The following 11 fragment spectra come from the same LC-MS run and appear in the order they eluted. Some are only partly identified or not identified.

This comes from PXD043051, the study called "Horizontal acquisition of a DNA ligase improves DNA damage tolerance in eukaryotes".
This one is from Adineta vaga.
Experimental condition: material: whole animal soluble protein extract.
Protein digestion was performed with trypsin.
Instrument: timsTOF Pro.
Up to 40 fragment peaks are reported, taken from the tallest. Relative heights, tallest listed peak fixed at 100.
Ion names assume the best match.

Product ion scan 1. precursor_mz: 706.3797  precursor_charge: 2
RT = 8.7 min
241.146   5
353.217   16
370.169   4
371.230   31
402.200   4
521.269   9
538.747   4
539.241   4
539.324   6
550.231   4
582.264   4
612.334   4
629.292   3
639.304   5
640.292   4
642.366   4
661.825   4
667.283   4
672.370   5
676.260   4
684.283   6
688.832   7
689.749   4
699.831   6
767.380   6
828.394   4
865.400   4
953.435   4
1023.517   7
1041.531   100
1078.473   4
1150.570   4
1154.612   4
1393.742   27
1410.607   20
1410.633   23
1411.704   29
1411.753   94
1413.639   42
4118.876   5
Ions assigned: b_3-H2O+ at 353.217, b_3+ at 371.230, internal-NSIS at 402.200, y_10++ at 521.269, b_5+ at 539.324, y_6+ at 672.370, y_10-H2O+ at 1023.517, y_10+ at 1041.531, y_11+ at 1154.612, prec+ at 1411.753
Proposed sequence: EKIPANSISSHTK [0.90]
Precursor mass error: -1.3 ppm
Cleavages seen: 4 of 12
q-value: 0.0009

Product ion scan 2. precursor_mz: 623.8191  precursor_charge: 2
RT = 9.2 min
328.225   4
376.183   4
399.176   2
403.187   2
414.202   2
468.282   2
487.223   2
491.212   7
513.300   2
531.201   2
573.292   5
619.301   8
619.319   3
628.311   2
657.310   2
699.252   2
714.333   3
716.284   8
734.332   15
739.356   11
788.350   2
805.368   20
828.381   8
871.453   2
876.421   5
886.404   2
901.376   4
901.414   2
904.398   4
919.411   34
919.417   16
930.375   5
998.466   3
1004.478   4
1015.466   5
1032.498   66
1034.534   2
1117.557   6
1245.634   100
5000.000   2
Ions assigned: b_3+ at 328.225, y_4+ at 376.183, y_8++ at 403.187, y_5+ at 491.212, b_5+ at 513.300, y_11++ at 573.292, y_6+ at 619.301, y_7+ at 734.332, y_8-NH3+ at 788.350, y_8+ at 805.368, b_8+ at 871.453, y_9+ at 919.411, y_10-NH3+ at 1015.466, y_10+ at 1032.498
Proposed sequence: TIINADKDGDGK [0.99]
Precursor mass error: +2.8 ppm
Cleavages seen: 8 of 11
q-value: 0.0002

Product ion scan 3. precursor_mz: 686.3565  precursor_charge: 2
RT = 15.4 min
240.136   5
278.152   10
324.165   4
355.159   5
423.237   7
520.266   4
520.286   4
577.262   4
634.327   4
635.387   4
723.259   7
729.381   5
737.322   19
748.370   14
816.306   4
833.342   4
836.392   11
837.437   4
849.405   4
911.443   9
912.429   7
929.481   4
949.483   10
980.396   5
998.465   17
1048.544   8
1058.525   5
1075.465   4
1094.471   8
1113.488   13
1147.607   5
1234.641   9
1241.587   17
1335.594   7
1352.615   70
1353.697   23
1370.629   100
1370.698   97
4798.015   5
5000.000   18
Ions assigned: b_3+ at 324.165, b_4+ at 423.237, y_5+ at 520.266, b_6+ at 635.387, y_7+ at 737.322, y_8+ at 836.392, y_9+ at 949.483, y_10+ at 1048.544, y_11+ at 1147.607, y_12+ at 1234.641
Proposed sequence: HSVVLVGC[Carbamidomethyl]TQSGK [0.90]
Precursor mass error: +0.6 ppm
Cleavages seen: 7 of 12
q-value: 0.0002
Likely interfering peptide: EKDSYNNEIMK [z=2] - y_2+ at 278.152, b_8+ at 980.396, y_8+ at 998.465, y_9+ at 1113.488, y_10+ at 1241.587

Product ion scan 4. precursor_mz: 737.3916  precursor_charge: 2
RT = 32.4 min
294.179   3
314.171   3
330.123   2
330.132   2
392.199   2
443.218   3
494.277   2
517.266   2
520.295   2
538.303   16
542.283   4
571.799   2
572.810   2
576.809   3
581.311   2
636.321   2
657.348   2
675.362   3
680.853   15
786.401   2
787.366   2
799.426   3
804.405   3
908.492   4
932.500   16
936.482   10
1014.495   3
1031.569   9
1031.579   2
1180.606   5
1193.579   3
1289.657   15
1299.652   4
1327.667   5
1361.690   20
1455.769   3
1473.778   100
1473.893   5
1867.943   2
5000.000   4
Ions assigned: y_2+ at 294.179, b_3+ at 314.171, internal-AEE at 330.132, internal-PFF at 392.199, b_4+ at 443.218, internal-VKEH at 494.277, b_9++ at 517.266, y_4-H2O+ at 520.295, y_4+ at 538.303, b_5+ at 542.283, y_9-H2O++ at 571.799, y_10-H2O++ at 636.321, y_5+ at 675.362, y_11++ at 680.853, y_6-H2O+ at 786.401, b_7+ at 799.426, y_6+ at 804.405, y_7+ at 932.500, b_8+ at 936.482, y_8+ at 1031.569, b_10+ at 1180.606, y_10+ at 1289.657, b_11+ at 1327.667, prec+ at 1473.778
Proposed sequence: IAEEVKEHPFFK [0.99]
Precursor mass error: +1.5 ppm
Cleavages seen: 11 of 11
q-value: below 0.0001

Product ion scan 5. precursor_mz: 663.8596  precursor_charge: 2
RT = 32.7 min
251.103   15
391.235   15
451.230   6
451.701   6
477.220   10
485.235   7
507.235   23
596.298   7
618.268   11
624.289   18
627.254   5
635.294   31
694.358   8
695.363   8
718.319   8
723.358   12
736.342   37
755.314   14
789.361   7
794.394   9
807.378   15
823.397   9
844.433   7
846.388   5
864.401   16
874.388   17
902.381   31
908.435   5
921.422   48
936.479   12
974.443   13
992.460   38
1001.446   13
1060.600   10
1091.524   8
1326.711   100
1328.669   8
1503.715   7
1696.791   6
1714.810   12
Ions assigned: y_3+ at 391.235, b_4+ at 451.230, b_6+ at 694.358, b_7+ at 823.397, b_8+ at 936.479, y_9+ at 1060.600, prec+ at 1326.711
Proposed sequence: HEALKDEIPFK [0.90]
Precursor mass error: +5.0 ppm
Cleavages seen: 5 of 10
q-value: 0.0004

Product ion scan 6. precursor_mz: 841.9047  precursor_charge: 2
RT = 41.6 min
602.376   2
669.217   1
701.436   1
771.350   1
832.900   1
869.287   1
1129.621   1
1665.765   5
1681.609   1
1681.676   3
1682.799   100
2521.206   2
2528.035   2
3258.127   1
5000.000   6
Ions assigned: b_6+ at 669.217, y_6+ at 701.436, prec-H2O++ at 832.900, b_8+ at 869.287, y_10+ at 1129.621, prec+ at 1682.799
Proposed sequence: HEDGDDEAIVVQSIR [0.90]
Precursor mass error: +2.4 ppm
Cleavages seen: 4 of 14
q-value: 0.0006

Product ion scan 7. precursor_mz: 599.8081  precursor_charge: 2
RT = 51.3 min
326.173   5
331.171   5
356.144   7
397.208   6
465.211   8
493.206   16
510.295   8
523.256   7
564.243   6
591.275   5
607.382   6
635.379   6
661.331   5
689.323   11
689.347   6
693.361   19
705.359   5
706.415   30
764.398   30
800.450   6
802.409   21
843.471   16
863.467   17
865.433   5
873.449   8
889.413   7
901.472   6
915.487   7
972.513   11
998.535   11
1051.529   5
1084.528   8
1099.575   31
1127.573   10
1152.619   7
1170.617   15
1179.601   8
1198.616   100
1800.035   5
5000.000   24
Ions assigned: y_5+ at 523.256, y_7+ at 693.361, y_8+ at 764.398, y_9+ at 863.467, y_11+ at 1051.529
Proposed sequence: FGMVAGLSGTMK [0.90]
Precursor mass error: +10.9 ppm
Cleavages seen: 5 of 11
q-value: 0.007

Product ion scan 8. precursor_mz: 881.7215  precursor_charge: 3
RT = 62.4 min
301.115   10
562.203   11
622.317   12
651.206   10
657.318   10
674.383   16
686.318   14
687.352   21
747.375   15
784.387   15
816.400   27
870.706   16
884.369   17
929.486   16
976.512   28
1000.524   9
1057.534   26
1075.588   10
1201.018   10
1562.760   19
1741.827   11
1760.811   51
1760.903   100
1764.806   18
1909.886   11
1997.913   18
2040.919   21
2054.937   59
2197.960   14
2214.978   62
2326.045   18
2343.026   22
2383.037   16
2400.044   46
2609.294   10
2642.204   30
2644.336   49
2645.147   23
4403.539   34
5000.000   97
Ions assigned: b_3+ at 301.115, y_6+ at 687.352, y_14++ at 747.375, y_7+ at 816.400, y_8+ at 929.486, y_9+ at 1000.524, y_10+ at 1057.534, y_18+ at 1997.913, y_19+ at 2054.937, y_20-NH3+ at 2197.960, y_20+ at 2214.978, y_21+ at 2343.026, y_22-NH3+ at 2383.037, y_22+ at 2400.044
Proposed sequence: DQGQC[Carbamidomethyl]GSC[Carbamidomethyl]WAFSTTGALEGQHFAK [0.90]
Precursor mass error: +5.6 ppm
Cleavages seen: 11 of 23
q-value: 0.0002

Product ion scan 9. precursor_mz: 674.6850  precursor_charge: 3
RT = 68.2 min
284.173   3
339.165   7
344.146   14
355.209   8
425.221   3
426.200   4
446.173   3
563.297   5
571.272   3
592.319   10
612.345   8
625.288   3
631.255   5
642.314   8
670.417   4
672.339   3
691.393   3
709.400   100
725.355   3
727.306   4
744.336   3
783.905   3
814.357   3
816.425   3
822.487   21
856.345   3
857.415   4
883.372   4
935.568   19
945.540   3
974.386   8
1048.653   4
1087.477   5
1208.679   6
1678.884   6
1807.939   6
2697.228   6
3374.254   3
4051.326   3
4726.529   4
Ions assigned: y_2+ at 284.173, b_3+ at 344.146, y_3+ at 355.209, internal-GDC[Carbamidomethyl]I at 446.173, internal-PTGVAH at 563.297, b_5+ at 571.272, y_6+ at 612.345, b_6-NH3+ at 625.288, b_6+ at 642.314, y_7-H2O+ at 691.393, y_7+ at 709.400, b_8+ at 814.357, y_8+ at 822.487, y_9+ at 935.568, b_9+ at 974.386, y_10+ at 1048.653, b_10+ at 1087.477, y_11+ at 1208.679, y_16+ at 1678.884, y_17+ at 1807.939
Proposed sequence: DVELNAGDC[Carbamidomethyl]ILIPTGVAHK [0.99]
Precursor mass error: +3.9 ppm
Cleavages seen: 12 of 18
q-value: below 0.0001

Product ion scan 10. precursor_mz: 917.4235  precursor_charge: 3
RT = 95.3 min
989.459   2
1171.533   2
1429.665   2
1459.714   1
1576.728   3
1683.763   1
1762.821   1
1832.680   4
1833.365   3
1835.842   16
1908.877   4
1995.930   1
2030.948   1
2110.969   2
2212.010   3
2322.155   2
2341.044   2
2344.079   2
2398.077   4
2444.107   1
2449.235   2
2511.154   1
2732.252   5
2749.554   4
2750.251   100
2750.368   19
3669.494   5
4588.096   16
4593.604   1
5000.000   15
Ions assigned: b_13+ at 1429.665, b_14+ at 1576.728, b_15+ at 1762.821, y_15+ at 1908.877, y_17+ at 2110.969, y_18+ at 2212.010, y_19+ at 2341.044, y_20+ at 2398.077, b_21+ at 2444.107, y_21+ at 2511.154, prec+ at 2750.251
Proposed sequence: [Gln->pyro-Glu]-QQLGETMAHEIAHFWFGNYVTC[Carbamidomethyl]K [0.90]
Precursor mass error: +2.5 ppm
Cleavages seen: 10 of 22
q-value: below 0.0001

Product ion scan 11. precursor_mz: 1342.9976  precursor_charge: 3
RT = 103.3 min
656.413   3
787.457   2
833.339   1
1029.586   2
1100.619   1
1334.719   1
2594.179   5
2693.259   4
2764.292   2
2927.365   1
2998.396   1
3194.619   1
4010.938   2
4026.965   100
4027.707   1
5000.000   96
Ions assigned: y_5+ at 656.413, y_6+ at 787.457, b_8+ at 833.339, y_8+ at 1029.586, y_9+ at 1100.619, y_11+ at 1334.719, b_25+ at 2594.179, b_26+ at 2693.259, b_27+ at 2764.292, b_28+ at 2927.365, b_29+ at 2998.396, y_29+ at 3194.619, prec+ at 4026.965
Proposed sequence: SATSNDAWGPSPALMHEIADLTDNVVAYAEIMPIIWK [0.60]; alternatively something else [0.40]